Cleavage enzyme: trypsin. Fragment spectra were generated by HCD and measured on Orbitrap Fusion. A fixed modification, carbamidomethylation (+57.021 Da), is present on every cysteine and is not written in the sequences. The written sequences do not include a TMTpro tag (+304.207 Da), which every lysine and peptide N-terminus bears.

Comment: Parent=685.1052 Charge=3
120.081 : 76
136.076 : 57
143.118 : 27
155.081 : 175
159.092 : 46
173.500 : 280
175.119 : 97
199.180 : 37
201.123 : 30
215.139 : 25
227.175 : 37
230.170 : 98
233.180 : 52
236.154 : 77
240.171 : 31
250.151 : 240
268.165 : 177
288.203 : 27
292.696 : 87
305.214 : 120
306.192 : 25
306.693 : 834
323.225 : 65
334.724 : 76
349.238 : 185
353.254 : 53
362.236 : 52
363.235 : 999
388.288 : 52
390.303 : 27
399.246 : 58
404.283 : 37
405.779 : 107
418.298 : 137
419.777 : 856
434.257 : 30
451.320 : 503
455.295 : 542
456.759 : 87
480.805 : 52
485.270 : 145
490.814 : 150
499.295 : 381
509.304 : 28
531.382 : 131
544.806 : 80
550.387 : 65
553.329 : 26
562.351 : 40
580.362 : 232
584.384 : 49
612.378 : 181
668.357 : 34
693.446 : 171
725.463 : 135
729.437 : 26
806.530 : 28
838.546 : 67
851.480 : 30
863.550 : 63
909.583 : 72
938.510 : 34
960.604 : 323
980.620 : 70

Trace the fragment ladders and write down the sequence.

The neutral mass is 2052.294 Da for the 3+ precursor at m/z 685.1052.

y ladder (C-terminus first), start = water + proton (19.018):
y1 451.320: +432.302 = K(+304.21)
y2 580.362: +129.042 = E
y3 693.446: +113.084 = L/I
y4 806.530: +113.084 = L/I
y5 863.550: +57.020 = G
y6 960.604: +97.054 = P
Intact peptide (MH+) less the final y ion: 1092.70 = an unread stretch

Stepping through the b ions from the N-terminus, beginning from a proton (1.007):
b1 362.236: +361.229 = G with the terminal +304.21
b2 499.295: +137.059 = H
b3 612.378: +113.083 = L/I
b4 725.463: +113.085 = L/I
b5 838.546: +113.083 = L/I
b6 909.583: +71.037 = A
b7 980.620: +71.037 = A

From b 980.620, y 960.604 and the neutral mass: 113.08 = L/I

Matched to GHLLLAAIPGLLEK, 2052.296 Da calc. Note that the steps do not separate L from I.

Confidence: near certain
Labelled peaks: 451.320 = y1, 580.362 = y2, 693.446 = y3, 806.530 = y4, 863.550 = y5, 960.604 = y6, 480.805 = y6^2+, 362.236 = b1, 499.295 = b2, 250.151 = b2^2+, 612.378 = b3, 306.693 = b3^2+, 725.463 = b4, 363.235 = b4^2+, 838.546 = b5, 419.777 = b5^2+, 909.583 = b6, 455.295 = b6^2+, 980.620 = b7, 490.814 = b7^2+, 562.351 = y2-H2O, 584.384 = a3, 155.081 = internal-PG, 199.180 = internal-LL-CO, 227.175 = internal-LL, 268.165 = internal-IPG, 305.214 = whole tag